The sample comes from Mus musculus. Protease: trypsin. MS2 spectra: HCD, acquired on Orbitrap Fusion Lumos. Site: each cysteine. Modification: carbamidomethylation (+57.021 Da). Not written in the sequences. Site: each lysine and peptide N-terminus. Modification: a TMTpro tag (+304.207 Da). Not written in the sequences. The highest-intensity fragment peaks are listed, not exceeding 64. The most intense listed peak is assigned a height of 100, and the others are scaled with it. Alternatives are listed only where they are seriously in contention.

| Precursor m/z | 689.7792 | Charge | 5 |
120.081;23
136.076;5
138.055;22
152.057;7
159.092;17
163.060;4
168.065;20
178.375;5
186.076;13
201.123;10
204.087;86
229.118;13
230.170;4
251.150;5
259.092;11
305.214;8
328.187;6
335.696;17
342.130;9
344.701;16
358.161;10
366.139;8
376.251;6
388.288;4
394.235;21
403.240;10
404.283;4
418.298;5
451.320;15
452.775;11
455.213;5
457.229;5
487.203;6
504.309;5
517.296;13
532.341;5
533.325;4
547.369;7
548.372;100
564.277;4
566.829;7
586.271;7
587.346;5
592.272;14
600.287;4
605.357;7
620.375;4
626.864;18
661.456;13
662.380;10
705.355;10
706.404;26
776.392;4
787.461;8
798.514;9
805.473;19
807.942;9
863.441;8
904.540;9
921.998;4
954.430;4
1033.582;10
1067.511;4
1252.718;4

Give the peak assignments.
immonium F 120.081 | intact tag 305.214 | VVE internal 328.187 | PED internal 342.130 | EVE internal 358.161 | b1+ 376.251 | y1+ 451.320 | PEDI internal 455.213 | VEVE internal 457.229 | EVEE internal 487.203 | b3+ 504.309 | y2+ 548.372 | b4-H2O+ 587.346 | PEDIH internal 592.272 | b4+ 605.357 | y8++ 626.864 | y3+ 661.456 | y9++ 662.380 | PEDIHI internal 705.355 | b5+ 706.404 | b6-H2O+ 787.461 | y4+ 798.514 | b6+ 805.473 | y12++ 807.942 | b7+ 904.540 | y14++ 921.998 | b8+ 1033.582 | y8+ 1252.718

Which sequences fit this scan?
* AAGTTVVEVEEIVDIGSFAPEDIHIPK: 99%

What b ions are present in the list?
b1, b3, b4, b5, b6, b7 and b8.

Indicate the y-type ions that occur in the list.
y1, y2, y3, y4, y8, y9, y12 and y14.

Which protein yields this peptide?
Succinyl-CoA:3-ketoacid coenzyme A transferase 1, mitochondrial (Oxct1, Q9D0K2), residues 237 to 263.

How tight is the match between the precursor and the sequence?
Calculated m/z: 689.7810; error: -2.6 ppm.